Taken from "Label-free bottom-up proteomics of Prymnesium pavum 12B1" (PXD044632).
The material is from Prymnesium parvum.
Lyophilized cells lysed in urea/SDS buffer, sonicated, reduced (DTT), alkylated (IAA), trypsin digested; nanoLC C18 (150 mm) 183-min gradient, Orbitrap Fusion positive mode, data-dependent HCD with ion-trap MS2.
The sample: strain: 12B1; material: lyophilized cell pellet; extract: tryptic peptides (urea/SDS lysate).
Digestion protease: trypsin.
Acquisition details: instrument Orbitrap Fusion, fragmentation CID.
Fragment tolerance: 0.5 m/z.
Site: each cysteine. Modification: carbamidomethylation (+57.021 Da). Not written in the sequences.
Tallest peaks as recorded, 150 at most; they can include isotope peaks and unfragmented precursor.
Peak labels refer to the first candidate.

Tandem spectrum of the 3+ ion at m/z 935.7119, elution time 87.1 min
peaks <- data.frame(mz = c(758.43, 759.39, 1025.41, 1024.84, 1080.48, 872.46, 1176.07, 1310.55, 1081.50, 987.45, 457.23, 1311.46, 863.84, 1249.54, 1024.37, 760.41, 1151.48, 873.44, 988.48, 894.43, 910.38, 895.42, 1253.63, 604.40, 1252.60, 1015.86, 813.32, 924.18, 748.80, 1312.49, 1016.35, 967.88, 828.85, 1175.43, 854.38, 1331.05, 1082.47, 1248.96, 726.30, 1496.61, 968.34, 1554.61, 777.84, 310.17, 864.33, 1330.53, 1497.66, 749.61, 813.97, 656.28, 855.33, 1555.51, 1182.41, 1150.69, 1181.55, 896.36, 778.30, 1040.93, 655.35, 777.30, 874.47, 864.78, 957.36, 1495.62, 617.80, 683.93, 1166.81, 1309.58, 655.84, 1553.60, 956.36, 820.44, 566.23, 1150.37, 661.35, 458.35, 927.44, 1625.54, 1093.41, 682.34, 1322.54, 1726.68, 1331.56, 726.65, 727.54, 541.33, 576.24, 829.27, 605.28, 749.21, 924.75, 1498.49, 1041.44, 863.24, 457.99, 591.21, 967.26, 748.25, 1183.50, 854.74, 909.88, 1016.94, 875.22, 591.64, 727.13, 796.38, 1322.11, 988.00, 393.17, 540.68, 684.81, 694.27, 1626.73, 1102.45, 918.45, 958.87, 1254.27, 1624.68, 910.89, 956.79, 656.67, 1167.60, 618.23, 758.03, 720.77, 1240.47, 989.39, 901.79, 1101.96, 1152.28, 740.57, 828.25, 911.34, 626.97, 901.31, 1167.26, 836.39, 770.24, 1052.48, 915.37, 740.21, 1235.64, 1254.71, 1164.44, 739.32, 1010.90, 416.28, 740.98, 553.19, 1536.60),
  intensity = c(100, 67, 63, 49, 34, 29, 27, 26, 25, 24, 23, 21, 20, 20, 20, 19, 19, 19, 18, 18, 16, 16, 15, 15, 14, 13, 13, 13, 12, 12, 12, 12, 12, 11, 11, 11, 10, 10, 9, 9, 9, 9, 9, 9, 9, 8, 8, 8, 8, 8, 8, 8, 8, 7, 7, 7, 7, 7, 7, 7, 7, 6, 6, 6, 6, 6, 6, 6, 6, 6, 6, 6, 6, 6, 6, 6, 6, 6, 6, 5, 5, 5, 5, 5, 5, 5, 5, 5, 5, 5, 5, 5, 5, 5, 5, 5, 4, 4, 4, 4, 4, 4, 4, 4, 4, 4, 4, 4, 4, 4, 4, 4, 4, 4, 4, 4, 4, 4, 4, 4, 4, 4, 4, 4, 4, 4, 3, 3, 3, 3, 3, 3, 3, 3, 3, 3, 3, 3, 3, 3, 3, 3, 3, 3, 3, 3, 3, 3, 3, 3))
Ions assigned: 310.17 y2, 457.23 y3, 604.40 y4, 661.35 y5, 758.43 y6, 872.46 y7, 987.45 y8, 1310.55 y10, 1496.61 y12, 1553.60 y13, 777.30 y13++, 1624.68 y14, 813.32 y14++, 863.84 y15++, 566.23 b5, 726.30 b6, 894.43 b8, 1080.48 b9, 1181.55 b10, 1252.60 b11, 1309.58 b12, 655.35 b12++, 683.93 b13++, 1495.62 b14, 909.88 b16++, 967.88 b17++, 1024.84 b18++, 1175.43 b21++, 1248.96 b22++, 1176.07 y20-H2O++, 748.80 y12++ or b14++, 605.28 y4 M+1, 873.44 y7 M+1, 1081.50 b9 M+1, 1311.46 y10 M+1, 1497.66 y12 M+1
Suggested sequence: DLHAECPAWTAGGECYDNPGFM[+15.9949]YK
P(correct): 99%
Alternative assignments: none
PTMs: oxidation on M22
Molecular formula: C122H169N31O40S3
From protein: ShKT domain-containing protein (AB1Y20_023137, A0AB34JDI6)
Protein positions: 135-158
Species: Prymnesium parvum
Precursor neutral mass: 2804.114 Da
Residues the ladder does not order: D1-E5, P7-A8, C15-Y16, Y23-K24